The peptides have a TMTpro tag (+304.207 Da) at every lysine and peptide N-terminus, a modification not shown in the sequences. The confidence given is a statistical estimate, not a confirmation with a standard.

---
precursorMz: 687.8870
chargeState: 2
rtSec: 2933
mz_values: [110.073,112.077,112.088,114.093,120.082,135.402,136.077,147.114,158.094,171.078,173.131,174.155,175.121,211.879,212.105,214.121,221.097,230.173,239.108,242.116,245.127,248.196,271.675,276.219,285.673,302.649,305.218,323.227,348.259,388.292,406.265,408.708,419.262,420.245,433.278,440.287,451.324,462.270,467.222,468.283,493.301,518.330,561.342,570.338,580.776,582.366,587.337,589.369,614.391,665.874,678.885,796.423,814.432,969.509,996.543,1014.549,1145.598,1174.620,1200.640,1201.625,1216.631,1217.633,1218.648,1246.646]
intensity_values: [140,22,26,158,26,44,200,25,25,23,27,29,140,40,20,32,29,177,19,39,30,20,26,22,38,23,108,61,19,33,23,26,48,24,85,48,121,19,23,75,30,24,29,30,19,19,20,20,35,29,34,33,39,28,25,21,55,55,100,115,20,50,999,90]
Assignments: 112.088 = immonium R-NH3 | 120.082 = immonium F | 158.094 = y1-NH3 | 175.121 = y1 | 245.127 = y2-NH3 | 305.218 = intact tag | 406.265 = b1 | 462.270 = y4 | 493.301 = b2 | 561.342 = y5 | 678.885 = precursor-H2O^2 | 796.423 = b5-H2O | 814.432 = b5 | 969.509 = y9 | 996.543 = b7-H2O | 1014.549 = b7 | 1200.640 = b9
Match: TSFSSVTVSR (prob. 90%)
Elemental formula: C53[13C]7H100N14[15N]2O20
Calculated mass: 1373.7475 Da
Mass error: +8.7 ppm
Intensity explained: 18%
Cleavages seen: 6 of 9
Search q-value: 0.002
Observed mass: 1373.759 Da
Order taken from the database: F3-S5, V8-S9

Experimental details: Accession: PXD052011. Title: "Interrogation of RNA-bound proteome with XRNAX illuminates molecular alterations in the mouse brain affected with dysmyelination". Sample organism: Mus musculus. Conditions of this sample: material: whole brain. The proteins underwent trypsin digestion. The peptide ions were fragmented by HCD; the mass spectrometer was Q Exactive HF-X.